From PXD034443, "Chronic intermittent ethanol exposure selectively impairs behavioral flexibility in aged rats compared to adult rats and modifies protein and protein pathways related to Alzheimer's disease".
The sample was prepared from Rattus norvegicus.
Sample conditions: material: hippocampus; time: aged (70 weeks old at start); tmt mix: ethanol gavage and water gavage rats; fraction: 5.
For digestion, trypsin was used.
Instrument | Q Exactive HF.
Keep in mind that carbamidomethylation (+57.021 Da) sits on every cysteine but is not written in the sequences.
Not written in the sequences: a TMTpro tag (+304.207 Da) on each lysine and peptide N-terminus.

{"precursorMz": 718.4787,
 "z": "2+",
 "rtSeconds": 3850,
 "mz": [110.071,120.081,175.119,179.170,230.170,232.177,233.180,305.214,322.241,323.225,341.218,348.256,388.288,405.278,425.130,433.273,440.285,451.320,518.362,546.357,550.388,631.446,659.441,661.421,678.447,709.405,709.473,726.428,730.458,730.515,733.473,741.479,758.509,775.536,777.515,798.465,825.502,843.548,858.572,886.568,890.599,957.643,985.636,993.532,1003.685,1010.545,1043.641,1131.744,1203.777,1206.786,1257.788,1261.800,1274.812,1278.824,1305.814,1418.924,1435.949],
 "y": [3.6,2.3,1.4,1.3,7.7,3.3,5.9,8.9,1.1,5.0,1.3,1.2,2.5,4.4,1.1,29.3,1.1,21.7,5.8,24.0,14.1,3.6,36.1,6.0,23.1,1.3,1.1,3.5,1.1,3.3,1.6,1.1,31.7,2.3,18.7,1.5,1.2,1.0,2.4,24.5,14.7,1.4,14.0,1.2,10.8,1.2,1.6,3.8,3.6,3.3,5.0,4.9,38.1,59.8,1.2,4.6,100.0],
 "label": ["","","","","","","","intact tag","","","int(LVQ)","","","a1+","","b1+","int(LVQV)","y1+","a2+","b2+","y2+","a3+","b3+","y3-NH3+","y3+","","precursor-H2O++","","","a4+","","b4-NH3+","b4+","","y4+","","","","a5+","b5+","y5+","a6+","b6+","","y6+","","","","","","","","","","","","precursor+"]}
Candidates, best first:
1. QILVQVK (prob. 50%)
2. QLLVQVK (prob. 50%)